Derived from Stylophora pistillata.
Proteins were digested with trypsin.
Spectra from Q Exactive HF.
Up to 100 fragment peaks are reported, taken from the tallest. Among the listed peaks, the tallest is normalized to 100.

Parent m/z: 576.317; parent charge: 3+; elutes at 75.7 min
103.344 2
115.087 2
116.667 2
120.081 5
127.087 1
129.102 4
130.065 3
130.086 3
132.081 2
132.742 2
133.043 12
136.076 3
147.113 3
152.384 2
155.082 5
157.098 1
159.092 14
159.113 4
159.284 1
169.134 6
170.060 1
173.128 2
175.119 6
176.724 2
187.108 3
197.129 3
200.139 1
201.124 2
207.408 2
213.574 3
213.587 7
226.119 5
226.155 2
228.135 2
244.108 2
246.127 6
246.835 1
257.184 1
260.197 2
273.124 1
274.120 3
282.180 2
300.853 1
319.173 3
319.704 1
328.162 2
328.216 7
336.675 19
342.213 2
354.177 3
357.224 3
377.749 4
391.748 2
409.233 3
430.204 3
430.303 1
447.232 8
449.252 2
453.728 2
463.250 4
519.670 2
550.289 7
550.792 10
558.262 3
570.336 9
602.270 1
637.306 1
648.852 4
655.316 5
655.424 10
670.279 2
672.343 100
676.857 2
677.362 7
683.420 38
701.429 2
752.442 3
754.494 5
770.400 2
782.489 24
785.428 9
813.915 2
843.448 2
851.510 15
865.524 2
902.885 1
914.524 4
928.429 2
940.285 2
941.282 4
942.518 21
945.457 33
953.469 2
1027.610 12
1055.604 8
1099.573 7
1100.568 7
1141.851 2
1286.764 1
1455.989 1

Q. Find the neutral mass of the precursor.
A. 1725.929 Da, calculated as (m/z − 1.00728) × 3.

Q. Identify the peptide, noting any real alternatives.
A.
1) SLRVNLVC(cam)LPQQGSR | 99%

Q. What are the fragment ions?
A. y6 at 672.343; b6 at 683.420; y8 at 945.457; b7 at 782.489; b8 at 942.518; y6^2 at 336.675; Imm-C(cam) at 133.043; a9 at 1027.610; a6 at 655.424; b5 at 570.336; y7 at 785.428; y4 at 447.232; b9 at 1055.604; internal C(cam)L-CO at 246.127; y1 at 175.119; internal PQ at 226.119; y6-NH3 at 655.316; a7 at 754.494; a8 at 914.524; b8-NH3^2 at 463.250; y5-NH3 at 558.262; internal C(cam)L at 274.120; y3 at 319.173; internal PQQ at 354.177; y4-NH3 at 430.204; b3 at 357.224; a2 at 173.128; y6-NH3^2 at 328.162; y8-NH3 at 928.429; b6^2 at 342.213; y12-H2O^2 at 676.857; internal NL at 228.135; b7^2 at 391.748; b2 at 201.124; internal NL-CO at 200.139